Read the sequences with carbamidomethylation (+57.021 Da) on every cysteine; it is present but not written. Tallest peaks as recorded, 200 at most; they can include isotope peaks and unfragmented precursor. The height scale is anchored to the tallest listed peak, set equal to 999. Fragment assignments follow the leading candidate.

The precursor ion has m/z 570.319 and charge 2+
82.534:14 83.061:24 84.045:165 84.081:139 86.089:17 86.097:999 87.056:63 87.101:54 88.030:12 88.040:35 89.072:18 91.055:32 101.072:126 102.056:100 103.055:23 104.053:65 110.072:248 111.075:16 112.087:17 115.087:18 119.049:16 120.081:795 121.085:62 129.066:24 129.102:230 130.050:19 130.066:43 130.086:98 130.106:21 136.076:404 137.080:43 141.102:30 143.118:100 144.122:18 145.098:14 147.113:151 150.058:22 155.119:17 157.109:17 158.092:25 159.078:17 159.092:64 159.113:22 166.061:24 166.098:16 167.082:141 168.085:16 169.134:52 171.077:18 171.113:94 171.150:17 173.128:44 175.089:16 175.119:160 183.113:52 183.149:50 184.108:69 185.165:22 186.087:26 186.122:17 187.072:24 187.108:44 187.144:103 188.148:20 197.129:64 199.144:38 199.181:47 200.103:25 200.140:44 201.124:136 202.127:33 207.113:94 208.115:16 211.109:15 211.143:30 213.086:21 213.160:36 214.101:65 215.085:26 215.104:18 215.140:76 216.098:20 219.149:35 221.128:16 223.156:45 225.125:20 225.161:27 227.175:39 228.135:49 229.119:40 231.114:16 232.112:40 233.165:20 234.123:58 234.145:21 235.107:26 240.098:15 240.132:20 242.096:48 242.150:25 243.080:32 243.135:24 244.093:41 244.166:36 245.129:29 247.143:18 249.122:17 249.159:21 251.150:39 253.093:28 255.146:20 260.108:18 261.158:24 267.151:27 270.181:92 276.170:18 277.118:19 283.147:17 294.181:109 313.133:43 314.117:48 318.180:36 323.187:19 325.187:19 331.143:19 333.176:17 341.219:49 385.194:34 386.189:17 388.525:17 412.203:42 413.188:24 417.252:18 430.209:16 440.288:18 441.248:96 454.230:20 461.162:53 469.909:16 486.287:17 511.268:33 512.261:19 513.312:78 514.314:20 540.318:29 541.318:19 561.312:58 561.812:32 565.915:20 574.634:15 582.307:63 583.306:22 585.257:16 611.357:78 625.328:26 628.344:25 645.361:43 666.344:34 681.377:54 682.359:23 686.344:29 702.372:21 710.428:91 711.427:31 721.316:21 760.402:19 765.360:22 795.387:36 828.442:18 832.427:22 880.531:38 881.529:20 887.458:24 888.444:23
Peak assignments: 84.045 imm. Q-NH3 | 84.081 imm. K-NH3 | 101.072 a1 | 104.053 imm. M | 120.081 imm. F | 121.085 imm. F isotope | 129.102 y1-H2O | 130.086 y1-NH3 | 147.113 y1 | 232.112 a2 | 242.096 b2-H2O | 243.080 b2-NH3 | 260.108 b2 | 270.181 int AVV | 276.170 y2-H2O | 294.181 y2 | 313.133 b3-H2O | 314.117 b3-NH3 | 318.180 int AVF | 331.143 b3 | 341.219 int AVVA | 412.203 b4-H2O | 413.188 b4-NH3 | 417.252 int VAVF | 430.209 b4 | 441.248 y3 | 511.268 b5-H2O | 540.318 y4 | 541.318 y4 isotope | 561.312 prec-H2O++ | 561.812 prec-H2O++ isotope | 582.307 b6-H2O | 583.306 b6-H2O isotope | 611.357 y5 | 681.377 b7-H2O | 682.359 b7-NH3 | 710.428 y6 | 711.427 y6 isotope | 828.442 b8-H2O | 880.531 y8 | 881.529 y8 isotope
Match: QMAVVAVFFK (very high, 99%)
Elemental formula: C55H86N12O12S | Theoretical neutral mass: 1138.6209 Da | Backbone bonds with an ion: 8 of 9 | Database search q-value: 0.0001 | Observed mass: 1138.623 Da | Stretches of unproven order: Q1-M2

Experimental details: Digest: trypsin. The experiment used HCD for fragmentation.